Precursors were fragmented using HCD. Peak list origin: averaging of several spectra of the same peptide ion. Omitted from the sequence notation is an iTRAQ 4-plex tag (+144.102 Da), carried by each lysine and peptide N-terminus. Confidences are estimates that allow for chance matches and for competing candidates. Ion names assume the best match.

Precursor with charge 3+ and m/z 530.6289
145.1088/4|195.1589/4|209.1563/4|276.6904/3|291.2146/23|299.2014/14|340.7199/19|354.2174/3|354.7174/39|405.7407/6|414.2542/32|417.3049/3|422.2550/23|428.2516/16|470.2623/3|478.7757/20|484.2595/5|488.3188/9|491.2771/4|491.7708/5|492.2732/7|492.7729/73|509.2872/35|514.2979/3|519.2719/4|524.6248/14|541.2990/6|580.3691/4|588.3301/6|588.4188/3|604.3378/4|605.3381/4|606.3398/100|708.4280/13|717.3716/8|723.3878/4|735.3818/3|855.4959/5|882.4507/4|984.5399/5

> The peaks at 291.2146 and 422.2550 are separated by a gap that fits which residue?
The gap comes to 131.0404. The residue that fits is methionine (M), residue mass 131.0405.

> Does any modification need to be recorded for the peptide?
No modification to report.

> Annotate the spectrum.
  291.2146 y1 +K
  422.2550 y2 +M
  509.2872 y3 +S
  606.3398 y4 +P
  735.3818 y5 +E
  882.4507 y6 +F
  417.3049 b1 +K
  209.1563 b1²⁺
  580.3691 b2 +Y
  708.4280 b3 +Q
  354.7174 b3²⁺
  855.4959 b4 +F
  428.2516 b4²⁺
  984.5399 b5 +E
  492.7729 b5²⁺
  541.2990 b6²⁺ +P
  491.2771 y3-H2O
  588.3301 y4-H2O
  717.3716 y5-H2O
  484.2595 b5-NH3²⁺
  524.6248 precursor-H2O³⁺
  145.1088 cleaved tag

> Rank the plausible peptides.
KYQFEPSMK (99%)